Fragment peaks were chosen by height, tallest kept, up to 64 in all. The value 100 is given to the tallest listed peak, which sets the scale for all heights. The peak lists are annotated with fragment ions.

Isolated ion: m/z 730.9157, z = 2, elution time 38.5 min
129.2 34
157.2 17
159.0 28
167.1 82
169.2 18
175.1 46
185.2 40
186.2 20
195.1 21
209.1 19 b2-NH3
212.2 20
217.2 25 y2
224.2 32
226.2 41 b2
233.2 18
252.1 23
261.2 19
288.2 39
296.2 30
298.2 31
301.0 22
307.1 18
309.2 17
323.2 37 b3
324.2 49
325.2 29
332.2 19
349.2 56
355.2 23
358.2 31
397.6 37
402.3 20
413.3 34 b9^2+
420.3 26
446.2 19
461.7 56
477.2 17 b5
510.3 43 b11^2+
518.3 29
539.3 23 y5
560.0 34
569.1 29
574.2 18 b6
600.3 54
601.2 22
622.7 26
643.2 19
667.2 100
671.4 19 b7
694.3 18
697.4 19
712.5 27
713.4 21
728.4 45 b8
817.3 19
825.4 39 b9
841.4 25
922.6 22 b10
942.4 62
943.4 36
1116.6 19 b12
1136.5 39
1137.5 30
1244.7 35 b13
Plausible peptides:
* KPPGPPPGPPPPQVV, probability 99%
Formula: C70H109N17O17
Matched intensity: 22%
Cleavages seen: 11 of 14
Precursor neutral mass: 1459.817 Da
Cleavage: one end was not made by the enzyme

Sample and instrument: The sample comes from Homo sapiens. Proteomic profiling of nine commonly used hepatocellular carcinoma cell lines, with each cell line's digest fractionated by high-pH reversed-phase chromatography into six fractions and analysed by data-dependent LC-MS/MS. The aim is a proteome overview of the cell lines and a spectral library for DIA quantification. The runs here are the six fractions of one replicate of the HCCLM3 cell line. Sample conditions: run type: fraction series; strain: HCCLM3; material: cultured cells; health: hepatocellular carcinoma; medium: DMEM with 10% fetal bovine serum; extract: whole-cell lysate tryptic peptides, high-pH reversed-phase fractionated; fraction: 6. For digestion, trypsin was used. Measured on Q Exactive HF (HCD). Fragments were measured at unit resolution, so match them within 0.5 m/z.